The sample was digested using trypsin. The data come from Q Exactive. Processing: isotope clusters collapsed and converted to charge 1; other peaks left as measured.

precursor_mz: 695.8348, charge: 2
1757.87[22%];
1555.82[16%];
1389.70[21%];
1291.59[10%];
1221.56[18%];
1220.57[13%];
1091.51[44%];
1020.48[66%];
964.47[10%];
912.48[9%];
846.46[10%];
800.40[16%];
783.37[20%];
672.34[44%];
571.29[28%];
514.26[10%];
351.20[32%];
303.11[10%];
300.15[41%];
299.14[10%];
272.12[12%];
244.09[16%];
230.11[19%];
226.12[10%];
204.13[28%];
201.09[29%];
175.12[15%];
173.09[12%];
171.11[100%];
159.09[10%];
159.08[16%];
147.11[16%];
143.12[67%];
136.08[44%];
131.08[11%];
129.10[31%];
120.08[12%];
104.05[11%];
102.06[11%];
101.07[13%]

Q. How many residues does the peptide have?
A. 13 amino acid residues.

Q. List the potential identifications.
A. VAEAGYQTGYFGK, 0.99

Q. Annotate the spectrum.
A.
- Imm-Q, 101.07
- Imm-E, 102.06
- Imm-F, 120.08
- y(1)-H2O, 129.10
- int(TG-CO), 131.08
- Imm-Y, 136.08
- a(2), 143.12
- y(1), 147.11
- int(TG), 159.08
- b(2), 171.11
- int(AE-CO), 173.09
- int(AE), 201.09
- y(2), 204.13
- int(QT), 230.11
- int(AEA), 272.12
- b(3), 300.15
- y(3), 351.20
- y(4), 514.26
- y(5), 571.29
- y(6), 672.34
- y(7)-NH3, 783.37
- y(7), 800.40
- y(9), 1020.48
- y(10), 1091.51
- y(11), 1220.57
- y(12), 1291.59

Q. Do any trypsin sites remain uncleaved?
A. Missed cleavages: none.

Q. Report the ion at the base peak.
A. m/z 171.11 is assigned as b(2), that is, the first 2 residues (VA), charge 1+.

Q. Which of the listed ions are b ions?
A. b2 and b3.